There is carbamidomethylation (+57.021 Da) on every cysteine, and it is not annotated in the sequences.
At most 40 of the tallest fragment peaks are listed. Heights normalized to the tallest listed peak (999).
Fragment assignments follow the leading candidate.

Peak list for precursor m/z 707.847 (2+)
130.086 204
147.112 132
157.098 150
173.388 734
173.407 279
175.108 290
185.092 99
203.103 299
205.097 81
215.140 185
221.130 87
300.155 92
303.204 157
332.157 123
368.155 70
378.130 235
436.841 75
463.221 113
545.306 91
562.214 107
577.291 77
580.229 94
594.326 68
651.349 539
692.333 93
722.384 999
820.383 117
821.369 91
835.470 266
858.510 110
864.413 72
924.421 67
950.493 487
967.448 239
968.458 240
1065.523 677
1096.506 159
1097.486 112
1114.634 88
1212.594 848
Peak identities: 147.112 is y1 +K, 303.204 is y3 +GV, 594.326 is y5 +YQ, 651.349 is y6 +G, 722.384 is y7 +A, 835.470 is y8 +I, 950.493 is y9 +D, 1065.523 is y10 +D, 1212.594 is y11 +F, 203.103 is b2 +TT, 580.229 is b5 +FDD, 821.369 is b8 +IAG, 130.086 is y1-NH3, 577.291 is y5-NH3, 185.092 is b2-H2O, 332.157 is b3-H2O, 562.214 is b5-H2O, 175.108 is a2, 157.098 is GV internal, 300.155 is DIA internal, 378.130 is FDD internal
ID: TTFDDIAGYQGVK
Confidence: almost certain
Alternative assignments: none found
Modifications: none; Calculated monoisotopic mass: 1413.6776 Da; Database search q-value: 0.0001; From protein: ATP-dependent zinc metalloprotease FtsH (ftsH1, A0A0D8FZ00); Residues the ladder does not order: Y9-Q10, G11-V12

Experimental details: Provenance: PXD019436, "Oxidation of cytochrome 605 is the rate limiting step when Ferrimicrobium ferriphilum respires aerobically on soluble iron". The specimen is from Ferrimicrobium acidiphilum DSM 19497. Conditions of this sample: run type: fraction series; strain: DSM 19497; material: cells; fraction: basic reverse phase fraction 08. Enzyme used for proteolysis: trypsin. Instrument used: Orbitrap Fusion. Fragmentation used: HCD.